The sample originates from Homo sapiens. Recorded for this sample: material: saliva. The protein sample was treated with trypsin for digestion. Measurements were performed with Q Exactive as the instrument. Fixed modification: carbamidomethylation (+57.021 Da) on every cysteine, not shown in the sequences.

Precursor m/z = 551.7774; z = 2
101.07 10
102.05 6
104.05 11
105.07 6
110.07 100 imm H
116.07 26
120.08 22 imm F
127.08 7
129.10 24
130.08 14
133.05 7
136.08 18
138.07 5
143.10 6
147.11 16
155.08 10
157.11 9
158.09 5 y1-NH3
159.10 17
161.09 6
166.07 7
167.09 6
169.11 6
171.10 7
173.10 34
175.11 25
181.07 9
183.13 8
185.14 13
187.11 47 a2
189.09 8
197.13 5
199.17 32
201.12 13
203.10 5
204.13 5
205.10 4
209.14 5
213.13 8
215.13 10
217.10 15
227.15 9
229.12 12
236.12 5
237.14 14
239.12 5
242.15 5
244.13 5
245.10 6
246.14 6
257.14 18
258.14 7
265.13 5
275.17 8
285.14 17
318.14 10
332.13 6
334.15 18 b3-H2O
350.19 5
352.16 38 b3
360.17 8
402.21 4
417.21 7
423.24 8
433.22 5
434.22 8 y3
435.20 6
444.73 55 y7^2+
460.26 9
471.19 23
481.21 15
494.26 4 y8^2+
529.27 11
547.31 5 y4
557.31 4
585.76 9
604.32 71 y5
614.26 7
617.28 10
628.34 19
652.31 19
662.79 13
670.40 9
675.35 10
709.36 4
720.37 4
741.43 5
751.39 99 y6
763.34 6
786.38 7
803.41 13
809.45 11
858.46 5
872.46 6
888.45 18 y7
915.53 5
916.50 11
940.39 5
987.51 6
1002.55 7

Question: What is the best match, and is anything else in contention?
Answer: DVHFGLVCR (0.99)

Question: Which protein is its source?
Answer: Mucin-5B (MUC5B, Q9HC84), residues 1569 to 1577.

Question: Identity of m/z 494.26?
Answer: The peak at m/z 494.26 is y8^2+: the last 8 residues (VHFGLVCR), charge 2+.

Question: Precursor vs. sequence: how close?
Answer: Theoretical m/z = 551.7768, thus error = +1.2 ppm.

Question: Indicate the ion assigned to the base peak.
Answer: For m/z 110.07, the assignment is imm H: the immonium ion of histidine.